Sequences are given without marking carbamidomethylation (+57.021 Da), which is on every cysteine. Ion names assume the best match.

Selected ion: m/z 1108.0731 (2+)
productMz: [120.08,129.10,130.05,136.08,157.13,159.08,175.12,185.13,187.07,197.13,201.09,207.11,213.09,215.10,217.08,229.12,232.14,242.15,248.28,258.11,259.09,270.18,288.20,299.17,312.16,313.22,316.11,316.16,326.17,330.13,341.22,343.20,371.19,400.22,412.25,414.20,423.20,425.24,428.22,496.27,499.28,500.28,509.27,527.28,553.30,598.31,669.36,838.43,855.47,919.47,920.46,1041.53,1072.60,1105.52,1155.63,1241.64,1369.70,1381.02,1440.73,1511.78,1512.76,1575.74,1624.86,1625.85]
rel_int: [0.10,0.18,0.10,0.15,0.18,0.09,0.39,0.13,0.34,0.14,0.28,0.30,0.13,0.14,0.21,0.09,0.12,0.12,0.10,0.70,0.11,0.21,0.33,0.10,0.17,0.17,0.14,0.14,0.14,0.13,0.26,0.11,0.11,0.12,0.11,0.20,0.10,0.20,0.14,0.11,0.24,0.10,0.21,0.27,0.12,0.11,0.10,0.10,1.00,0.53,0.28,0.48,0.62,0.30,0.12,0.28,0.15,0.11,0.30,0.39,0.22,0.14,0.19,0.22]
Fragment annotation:
- 175.12: y1
- 423.20: y3
- 919.47: y8
- 1105.52: y10
- 187.07: b2
- 258.11: b3
- 371.19: b4
- 428.22: b5
- 527.28: b6
- 855.47: y8-CH4SO
- 1041.53: y10-CH4SO
- 1369.70: y13-CH4SO
- 1511.78: y15-CH4SO
- 1624.86: y16-CH4SO
- 509.27: b6-H2O
- 159.08: a2
- 343.20: a4
- 499.28: a6
- 242.15: AIG internal
- 270.18: IGV internal
- 341.22: AIGV internal
- 1625.85: y16-CH4SO iso1
First choice: GEAIGVIAAQSIGEPGTQLTM[+15.9949]R (confidence 0.90)
Theoretical neutral mass: 2214.1314 Da | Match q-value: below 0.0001 | Source protein: DNA-directed RNA polymerase subunit beta' (rpoC, B4EYU8) | Taxon: Proteus mirabilis | Stretches of unproven order: G1-E2, I7-I12, G13-E14, P15-L19, T20-M21

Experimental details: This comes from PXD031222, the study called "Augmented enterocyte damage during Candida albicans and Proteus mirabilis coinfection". The study's record names Candida albicans and Proteus mirabilis HI4320. Sample conditions: strain: HI4320; medium: KBM cell culture medium; treatment: none (unconditioned medium); time: 5 h. The digest was prepared with trypsin. Data acquired on Q Exactive HF.